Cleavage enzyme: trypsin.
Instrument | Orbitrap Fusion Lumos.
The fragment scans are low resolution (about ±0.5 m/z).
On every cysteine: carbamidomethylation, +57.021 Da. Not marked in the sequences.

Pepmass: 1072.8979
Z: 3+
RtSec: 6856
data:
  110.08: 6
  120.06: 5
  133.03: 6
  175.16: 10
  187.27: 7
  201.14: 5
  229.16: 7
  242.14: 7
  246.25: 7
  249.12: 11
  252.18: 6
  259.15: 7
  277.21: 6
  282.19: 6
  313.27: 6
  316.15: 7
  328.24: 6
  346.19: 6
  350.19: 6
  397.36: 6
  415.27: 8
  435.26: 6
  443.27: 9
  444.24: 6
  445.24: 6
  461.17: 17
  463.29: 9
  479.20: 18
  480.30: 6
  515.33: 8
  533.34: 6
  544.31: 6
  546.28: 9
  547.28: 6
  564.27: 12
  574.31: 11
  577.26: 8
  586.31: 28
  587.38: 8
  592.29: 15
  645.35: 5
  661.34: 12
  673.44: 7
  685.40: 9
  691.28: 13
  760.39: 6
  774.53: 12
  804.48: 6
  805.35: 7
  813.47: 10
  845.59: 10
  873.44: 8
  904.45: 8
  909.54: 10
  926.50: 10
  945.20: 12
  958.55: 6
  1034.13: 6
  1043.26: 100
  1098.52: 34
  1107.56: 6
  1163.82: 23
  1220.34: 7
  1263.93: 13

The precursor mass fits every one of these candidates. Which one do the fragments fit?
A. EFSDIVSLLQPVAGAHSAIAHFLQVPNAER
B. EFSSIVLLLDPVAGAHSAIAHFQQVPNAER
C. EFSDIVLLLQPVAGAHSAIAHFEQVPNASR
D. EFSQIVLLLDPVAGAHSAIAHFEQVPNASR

The answer is A. For the b and y ions, the match counts are 18 for A, 9 for B, 9 for C and 5 for D.

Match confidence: confident, 99%
Ions assigned: {"1043.26": "y_20 2+", "1098.52": "y_21-H2O 2+ or y_21-NH3 2+", "586.31": "y_5", "1163.82": "y_22 2+", "479.20": "b_4", "461.17": "b_4-H2O", "592.29": "b_5", "1263.93": "y_24 2+", "691.28": "b_6", "564.27": "a_5 or y_15 3+", "945.20": "y_18 2+", "574.31": "b_5-H2O", "249.12": "a_2", "909.54": "y_17 2+ or y_8-NH3", "175.16": "y_1", "926.50": "y_8", "813.47": "y_7", "845.59": "y_15 2+", "685.40": "y_6", "587.38": "y_5 13C", "873.44": "b_8-H2O", "673.44": "b_6-H2O", "1220.34": "y_23 2+", "259.15": "b_2-H2O", "110.08": "immonium H", "277.21": "b_2", "760.39": "b_7-H2O", "480.30": "b_4 13C", "1034.13": "y_20-H2O 2+", "120.06": "immonium F"}